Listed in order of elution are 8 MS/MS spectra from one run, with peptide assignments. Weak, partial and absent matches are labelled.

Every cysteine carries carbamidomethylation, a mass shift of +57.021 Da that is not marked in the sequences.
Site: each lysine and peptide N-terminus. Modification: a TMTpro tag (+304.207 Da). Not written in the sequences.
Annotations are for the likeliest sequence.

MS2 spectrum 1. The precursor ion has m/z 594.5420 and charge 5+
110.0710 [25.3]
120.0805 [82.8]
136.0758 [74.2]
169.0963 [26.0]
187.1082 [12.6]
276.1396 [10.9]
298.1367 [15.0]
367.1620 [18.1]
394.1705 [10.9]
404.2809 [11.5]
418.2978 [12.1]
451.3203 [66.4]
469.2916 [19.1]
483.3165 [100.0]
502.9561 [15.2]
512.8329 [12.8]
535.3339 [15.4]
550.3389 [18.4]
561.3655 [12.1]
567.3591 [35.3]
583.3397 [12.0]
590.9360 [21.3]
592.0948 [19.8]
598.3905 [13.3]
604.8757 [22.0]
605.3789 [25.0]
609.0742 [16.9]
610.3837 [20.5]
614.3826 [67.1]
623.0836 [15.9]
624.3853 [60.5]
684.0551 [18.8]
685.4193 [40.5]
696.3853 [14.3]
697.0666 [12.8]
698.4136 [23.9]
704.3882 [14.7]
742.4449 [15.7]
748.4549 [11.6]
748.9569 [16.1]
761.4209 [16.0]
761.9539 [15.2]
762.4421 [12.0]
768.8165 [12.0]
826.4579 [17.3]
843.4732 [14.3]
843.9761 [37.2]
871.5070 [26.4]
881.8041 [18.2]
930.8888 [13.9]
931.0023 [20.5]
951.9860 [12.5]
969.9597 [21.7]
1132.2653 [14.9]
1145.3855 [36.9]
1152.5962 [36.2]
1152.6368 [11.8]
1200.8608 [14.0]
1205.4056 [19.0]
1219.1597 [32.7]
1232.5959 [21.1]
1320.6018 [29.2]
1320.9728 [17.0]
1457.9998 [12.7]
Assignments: 451.3203 (y1 +K) | 614.3826 (y2 +Y) | 685.4193 (y3 +A) | 418.2978 (b1 +L) | 483.3165 (b3++ +KD) | 567.3591 (b5++ +PA) | 624.3853 (b6++ +N) | 761.9539 (b8++ +FQ) | 843.4732 (b9++ +Y) | 298.1367 (int(PAE)) | 120.0805 (immonium F) | 136.0758 (immonium Y) | 843.9761 (b9++ M+1)
Peptide call: LKDPANFQYPAESVLAYK selected as M+2 [0.98]
Calculated mass: 2965.6735 Da
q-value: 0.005
Protein match: NAD(P)H dehydrogenase [quinone] 1 (NQO1, P15559)
Species: Homo sapiens
Neutral mass: 2967.674 Da (M+2 peak)

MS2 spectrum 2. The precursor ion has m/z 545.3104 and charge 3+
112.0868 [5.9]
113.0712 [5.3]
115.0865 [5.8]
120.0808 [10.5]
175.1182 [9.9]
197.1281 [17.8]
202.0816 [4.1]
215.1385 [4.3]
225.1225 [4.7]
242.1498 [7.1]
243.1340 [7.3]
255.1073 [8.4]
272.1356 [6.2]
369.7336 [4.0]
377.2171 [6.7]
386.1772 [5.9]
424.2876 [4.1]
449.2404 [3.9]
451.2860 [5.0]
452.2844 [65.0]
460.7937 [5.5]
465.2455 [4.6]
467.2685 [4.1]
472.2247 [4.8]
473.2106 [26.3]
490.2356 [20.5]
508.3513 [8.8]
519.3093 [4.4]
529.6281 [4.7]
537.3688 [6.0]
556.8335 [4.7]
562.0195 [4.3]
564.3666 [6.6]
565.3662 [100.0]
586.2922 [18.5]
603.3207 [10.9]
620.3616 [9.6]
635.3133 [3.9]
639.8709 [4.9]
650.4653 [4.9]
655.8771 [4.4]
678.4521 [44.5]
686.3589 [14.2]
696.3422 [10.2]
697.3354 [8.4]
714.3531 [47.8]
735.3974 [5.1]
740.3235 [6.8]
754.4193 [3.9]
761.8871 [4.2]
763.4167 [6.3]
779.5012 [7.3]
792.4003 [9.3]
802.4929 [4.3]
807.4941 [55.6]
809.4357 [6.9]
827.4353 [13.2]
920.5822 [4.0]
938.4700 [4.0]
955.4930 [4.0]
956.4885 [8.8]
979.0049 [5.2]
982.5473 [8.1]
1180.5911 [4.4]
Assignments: no assignments
Peptide call: unknown
Neutral mass: 1632.909 Da

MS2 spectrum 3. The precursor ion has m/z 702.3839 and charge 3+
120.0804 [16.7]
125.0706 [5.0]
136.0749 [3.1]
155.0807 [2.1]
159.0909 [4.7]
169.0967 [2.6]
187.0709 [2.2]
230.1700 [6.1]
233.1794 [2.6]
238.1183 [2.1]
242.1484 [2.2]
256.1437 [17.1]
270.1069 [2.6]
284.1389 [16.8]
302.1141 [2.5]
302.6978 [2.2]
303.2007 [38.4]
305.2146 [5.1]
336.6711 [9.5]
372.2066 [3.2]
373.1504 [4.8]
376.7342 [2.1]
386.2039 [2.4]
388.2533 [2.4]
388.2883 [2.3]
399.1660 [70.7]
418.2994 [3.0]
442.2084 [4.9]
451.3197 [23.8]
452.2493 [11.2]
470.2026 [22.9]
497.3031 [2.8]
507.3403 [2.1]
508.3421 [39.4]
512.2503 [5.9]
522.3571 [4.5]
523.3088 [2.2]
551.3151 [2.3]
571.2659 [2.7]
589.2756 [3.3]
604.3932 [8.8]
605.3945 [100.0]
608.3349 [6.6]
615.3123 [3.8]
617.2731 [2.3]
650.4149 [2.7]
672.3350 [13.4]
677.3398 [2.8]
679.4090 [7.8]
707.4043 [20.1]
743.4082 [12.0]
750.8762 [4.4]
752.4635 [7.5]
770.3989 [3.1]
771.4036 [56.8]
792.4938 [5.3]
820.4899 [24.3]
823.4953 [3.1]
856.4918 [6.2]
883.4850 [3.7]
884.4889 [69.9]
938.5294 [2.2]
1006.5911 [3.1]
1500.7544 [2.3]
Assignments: 451.3197 (y1 +K) | 508.3421 (y2 +G) | 605.3945 (y3 +P) | 303.2007 (y3++) | 752.4635 (y4 +F) | 376.7342 (y4++) | 823.4953 (y5 +A) | 938.5294 (y6 +N(+0.98)) | 452.2493 (b1 +M(+15.99)) | 615.3123 (b2 +Y) | 672.3350 (b3 +G) | 771.4036 (b4 +V) | 884.4889 (b5 +L) | 1500.7544 (b10) | 551.3151 (b2-CH4SO) | 608.3349 (b3-CH4SO) | 707.4043 (b4-CH4SO) | 820.4899 (b5-CH4SO) | 743.4082 (a4) | 856.4918 (a5) | 155.0807 (int(PG)) | 187.0709 (int(N(+0.98)A)) | 256.1437 (int(PW-CO)) | 284.1389 (int(PW)) | 302.1141 (int(WN(+0.98))) | 373.1504 (int(WN(+0.98)A)) | 399.1660 (int(PWN(+0.98))) | 470.2026 (int(PWN(+0.98)A)) | 512.2503 (int(LPWN(+0.98))) | 617.2731 (int(PWN(+0.98)AF)) | 120.0804 (immonium F) | 136.0749 (immonium Y) | 159.0909 (immonium W) | 305.2146 (tag ion)
Peptide call: M(+15.99)YGVLPWN(+0.98)AFPGK [0.99]
Calculated mass: 2104.1313 Da
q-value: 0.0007
Protein match: Myelin proteolipid protein (PLP1, P60201)
Species: Homo sapiens
Neutral mass: 2104.130 Da

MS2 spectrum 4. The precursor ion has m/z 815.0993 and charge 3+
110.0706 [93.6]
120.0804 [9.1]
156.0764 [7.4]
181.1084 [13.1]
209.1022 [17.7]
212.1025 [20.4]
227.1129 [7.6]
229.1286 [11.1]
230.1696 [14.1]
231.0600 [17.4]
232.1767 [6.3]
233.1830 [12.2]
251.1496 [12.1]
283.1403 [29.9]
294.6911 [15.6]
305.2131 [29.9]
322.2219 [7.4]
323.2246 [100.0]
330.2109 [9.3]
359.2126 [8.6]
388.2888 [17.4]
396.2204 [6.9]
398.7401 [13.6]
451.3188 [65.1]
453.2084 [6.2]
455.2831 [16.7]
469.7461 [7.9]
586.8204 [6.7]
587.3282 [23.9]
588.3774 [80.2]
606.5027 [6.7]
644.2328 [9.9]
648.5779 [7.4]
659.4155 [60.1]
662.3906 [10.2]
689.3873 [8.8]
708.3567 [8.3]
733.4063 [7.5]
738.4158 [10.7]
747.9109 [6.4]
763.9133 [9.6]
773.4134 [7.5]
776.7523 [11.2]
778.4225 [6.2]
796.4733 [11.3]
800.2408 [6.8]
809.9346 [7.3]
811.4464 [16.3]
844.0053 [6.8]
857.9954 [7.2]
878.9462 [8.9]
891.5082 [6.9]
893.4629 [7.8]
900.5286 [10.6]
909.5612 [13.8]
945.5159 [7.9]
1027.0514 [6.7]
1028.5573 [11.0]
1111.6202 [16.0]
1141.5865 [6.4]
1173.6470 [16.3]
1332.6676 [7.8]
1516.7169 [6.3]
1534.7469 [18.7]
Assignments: 451.3188 (y1 +K) | 588.3774 (y2 +H) | 294.6911 (y2++) | 659.4155 (y3 +A) | 330.2109 (y3++) | 796.4733 (y4 +H) | 398.7401 (y4++) | 909.5612 (y5 +L) | 455.2831 (y5++) | 1111.6202 (y7 +SD) | 1332.6676 (b10) | 1534.7469 (b12 +SD) | 1516.7169 (b12-H2O) | 181.1084 (int(HA-CO)) | 209.1022 (int(HA)) | 212.1025 (int(PN)) | 251.1496 (int(LH)) | 283.1403 (int(PNA)) | 396.2204 (int(PNAL)) | 453.2084 (int(SDLH)) | 110.0706 (immonium H) | 305.2131 (tag ion)
Peptide call: DDMPNALSALSDLHAHK [0.75]
Neutral mass: 2442.276 Da

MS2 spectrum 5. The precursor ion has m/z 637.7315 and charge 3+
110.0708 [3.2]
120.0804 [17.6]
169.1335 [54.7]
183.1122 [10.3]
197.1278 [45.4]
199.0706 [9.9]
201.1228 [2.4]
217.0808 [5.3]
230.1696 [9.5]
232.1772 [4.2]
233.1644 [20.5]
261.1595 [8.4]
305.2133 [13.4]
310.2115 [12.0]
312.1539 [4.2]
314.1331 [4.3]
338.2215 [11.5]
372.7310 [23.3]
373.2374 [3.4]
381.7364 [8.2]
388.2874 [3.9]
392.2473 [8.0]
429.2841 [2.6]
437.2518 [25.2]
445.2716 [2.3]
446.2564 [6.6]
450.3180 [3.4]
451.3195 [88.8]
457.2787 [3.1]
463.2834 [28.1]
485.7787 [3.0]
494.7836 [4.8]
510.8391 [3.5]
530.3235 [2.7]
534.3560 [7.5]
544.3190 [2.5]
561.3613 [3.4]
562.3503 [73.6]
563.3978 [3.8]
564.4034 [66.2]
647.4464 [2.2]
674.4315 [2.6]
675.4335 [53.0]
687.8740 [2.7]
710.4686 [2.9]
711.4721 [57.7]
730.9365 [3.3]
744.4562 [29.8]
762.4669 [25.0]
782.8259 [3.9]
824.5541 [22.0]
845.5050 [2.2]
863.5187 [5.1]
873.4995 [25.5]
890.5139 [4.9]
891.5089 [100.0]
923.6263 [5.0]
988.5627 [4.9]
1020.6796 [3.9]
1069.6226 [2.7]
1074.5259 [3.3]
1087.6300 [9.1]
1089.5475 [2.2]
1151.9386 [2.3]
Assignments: 451.3195 (y1 +K) | 564.4034 (y2 +L) | 711.4721 (y3 +F) | 824.5541 (y4 +L) | 923.6263 (y5 +V) | 1020.6796 (y6 +P) | 510.8391 (y6++) | 392.2473 (b1 +S) | 463.2834 (b2 +A) | 562.3503 (b3 +V) | 675.4335 (b4 +L) | 762.4669 (b5 +S) | 891.5089 (b6 +E) | 988.5627 (b7 +P) | 1087.6300 (b8 +V) | 445.2716 (b2-H2O) | 744.4562 (b5-H2O) | 873.4995 (b6-H2O) | 1069.6226 (b8-H2O) | 534.3560 (a3) | 863.5187 (a6) | 169.1335 (int(PV-CO)) | 183.1122 (int(LS-H2O)) | 197.1278 (int(PV)) | 199.0706 (int(SE-H2O)) | 201.1228 (int(LS)) | 217.0808 (int(SE)) | 233.1644 (int(LF-CO)) | 261.1595 (int(LF)) | 310.2115 (int(PVL)) | 314.1331 (int(SEP)) | 457.2787 (int(PVLF)) | 120.0804 (immonium F) | 305.2133 (tag ion)
Peptide call: SAVLSEPVLFLK [0.99]
Calculated mass: 1910.1738 Da
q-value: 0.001
Protein match: Oxaloacetate tautomerase FAHD1, mitochondrial (FAHD1, Q6P587)
Species: Homo sapiens
Neutral mass: 1910.173 Da

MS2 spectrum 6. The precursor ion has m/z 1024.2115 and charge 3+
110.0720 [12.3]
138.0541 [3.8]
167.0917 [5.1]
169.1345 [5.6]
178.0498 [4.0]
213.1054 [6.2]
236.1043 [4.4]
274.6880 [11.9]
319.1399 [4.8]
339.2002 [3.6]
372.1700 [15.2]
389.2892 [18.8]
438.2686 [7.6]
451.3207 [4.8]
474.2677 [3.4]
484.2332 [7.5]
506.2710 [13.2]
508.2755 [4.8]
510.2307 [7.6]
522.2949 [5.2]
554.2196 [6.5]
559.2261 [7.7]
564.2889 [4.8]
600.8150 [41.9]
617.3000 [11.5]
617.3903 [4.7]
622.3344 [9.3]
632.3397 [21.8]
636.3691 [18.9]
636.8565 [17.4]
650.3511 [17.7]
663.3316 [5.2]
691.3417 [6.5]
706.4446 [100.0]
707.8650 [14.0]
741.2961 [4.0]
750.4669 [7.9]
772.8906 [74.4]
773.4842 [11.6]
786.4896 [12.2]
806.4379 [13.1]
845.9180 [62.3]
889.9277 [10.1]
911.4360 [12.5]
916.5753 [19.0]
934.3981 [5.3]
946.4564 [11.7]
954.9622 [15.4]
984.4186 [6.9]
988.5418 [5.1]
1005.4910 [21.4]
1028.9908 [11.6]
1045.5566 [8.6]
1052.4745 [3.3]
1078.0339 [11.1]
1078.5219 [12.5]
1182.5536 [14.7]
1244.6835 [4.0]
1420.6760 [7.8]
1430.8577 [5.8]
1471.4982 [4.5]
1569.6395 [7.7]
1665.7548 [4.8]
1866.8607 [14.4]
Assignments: 451.3207 (y1 +K) | 706.4446 (y4 +PGT) | 916.5753 (y6 +PI) | 806.4379 (b4) | 600.8150 (b8++) | 650.3511 (b9++ +V) | 707.8650 (b10++ +D) | 845.9180 (b12++ +EF) | 911.4360 (b13++ +M) | 954.9622 (b14++ +S) | 1078.0339 (b16++ +FV) | 988.5418 (b6-H2O) | 1045.5566 (b7-H2O) | 110.0720 (immonium H)
Peptide call: SDWLTVGHVDEFMSFVPIPGTK [0.90]
Calculated mass: 3069.6131 Da
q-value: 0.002
Protein match: Protein-arginine deiminase type-2 (PADI2, Q9Y2J8)
Species: Homo sapiens
Neutral mass: 3069.613 Da

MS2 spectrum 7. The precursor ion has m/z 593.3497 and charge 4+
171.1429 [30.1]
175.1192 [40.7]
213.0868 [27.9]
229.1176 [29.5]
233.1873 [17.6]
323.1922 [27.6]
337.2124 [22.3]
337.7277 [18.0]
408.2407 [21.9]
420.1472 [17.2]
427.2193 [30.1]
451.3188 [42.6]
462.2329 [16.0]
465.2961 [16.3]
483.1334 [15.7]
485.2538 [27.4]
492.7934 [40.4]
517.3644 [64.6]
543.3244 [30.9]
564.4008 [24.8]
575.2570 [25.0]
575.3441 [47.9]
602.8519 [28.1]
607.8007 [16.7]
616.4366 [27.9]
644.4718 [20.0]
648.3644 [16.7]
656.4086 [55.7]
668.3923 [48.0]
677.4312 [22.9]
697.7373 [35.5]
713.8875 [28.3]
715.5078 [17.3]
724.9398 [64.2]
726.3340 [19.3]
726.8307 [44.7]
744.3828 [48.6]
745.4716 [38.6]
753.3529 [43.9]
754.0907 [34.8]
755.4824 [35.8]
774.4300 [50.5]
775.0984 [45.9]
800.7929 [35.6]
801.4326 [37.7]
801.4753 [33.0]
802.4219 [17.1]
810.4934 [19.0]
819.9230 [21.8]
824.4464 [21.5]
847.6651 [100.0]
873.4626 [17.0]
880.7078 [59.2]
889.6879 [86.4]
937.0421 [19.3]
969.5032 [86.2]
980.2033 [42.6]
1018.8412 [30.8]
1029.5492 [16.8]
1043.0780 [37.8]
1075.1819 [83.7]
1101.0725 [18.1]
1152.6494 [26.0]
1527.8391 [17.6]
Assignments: 175.1192 (y1 +R) | 543.3244 (y5) | 656.4086 (y6 +L) | 755.4824 (y7 +V) | 1527.8391 (y15) | 517.3644 (b2 +IV) | 616.4366 (b3 +V) | 745.4716 (b4 +E)
Peptide call: IVVEPPDAAAFTVVLLAPSR selected as M+1 [0.90]
Calculated mass: 2368.3691 Da
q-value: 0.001
Protein match: Ras-specific guanine nucleotide-releasing factor 2 (RASGRF2, O14827)
Species: Homo sapiens
Neutral mass: 2369.370 Da (M+1 peak)

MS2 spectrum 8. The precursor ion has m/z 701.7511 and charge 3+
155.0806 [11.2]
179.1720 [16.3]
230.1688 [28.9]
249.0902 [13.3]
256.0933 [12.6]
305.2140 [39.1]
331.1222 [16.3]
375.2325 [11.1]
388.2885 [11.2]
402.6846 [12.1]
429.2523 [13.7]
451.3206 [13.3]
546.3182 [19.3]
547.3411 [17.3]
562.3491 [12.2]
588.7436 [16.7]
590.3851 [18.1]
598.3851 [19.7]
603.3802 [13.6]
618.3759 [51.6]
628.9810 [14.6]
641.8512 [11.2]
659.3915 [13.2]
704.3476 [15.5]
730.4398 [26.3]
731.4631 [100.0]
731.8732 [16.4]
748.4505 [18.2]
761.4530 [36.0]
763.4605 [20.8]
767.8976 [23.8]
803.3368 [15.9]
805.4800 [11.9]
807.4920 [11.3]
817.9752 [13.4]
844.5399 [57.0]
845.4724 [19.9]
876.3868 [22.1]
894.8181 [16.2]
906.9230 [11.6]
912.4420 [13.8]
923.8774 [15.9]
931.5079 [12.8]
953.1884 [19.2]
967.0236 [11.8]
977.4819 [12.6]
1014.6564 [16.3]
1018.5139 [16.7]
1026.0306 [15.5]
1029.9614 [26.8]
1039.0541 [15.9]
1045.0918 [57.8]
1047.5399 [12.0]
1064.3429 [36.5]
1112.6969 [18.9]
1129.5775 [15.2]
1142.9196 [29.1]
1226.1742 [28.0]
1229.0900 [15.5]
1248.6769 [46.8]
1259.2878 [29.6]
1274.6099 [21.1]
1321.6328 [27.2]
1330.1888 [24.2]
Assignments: 451.3206 (y1 +K) | 562.3491 (y2 +E(-18.01)) | 730.4398 (y4 +PA) | 845.4724 (y5 +D) | 547.3411 (b2 +EL) | 618.3759 (b3 +A) | 731.4631 (b4 +I) | 844.5399 (b5 +L) | 1014.6564 (b7 +LG) | 1129.5775 (y8-NH3) | 590.3851 (a3) | 305.2140 (tag ion)
Peptide call: ELAILLGMLDPAE(-18.01)K [0.50]; else ELAILLGMLD(-18.01)PAEK [0.35]
Same sequence; the site is what is uncertain.
Protein match: Peroxiredoxin-6 (PRDX6, P30041)
Species: Homo sapiens
Neutral mass: 2102.231 Da

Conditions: Derived from Homo sapiens. Sample details: run type: fraction series; material: spinal cord tissue; extract: high-pH reversed-phase peptide fraction; fraction: 24. The proteins were cleaved with trypsin. The measurements used Orbitrap Astral as the mass spectrometer and HCD for fragmentation.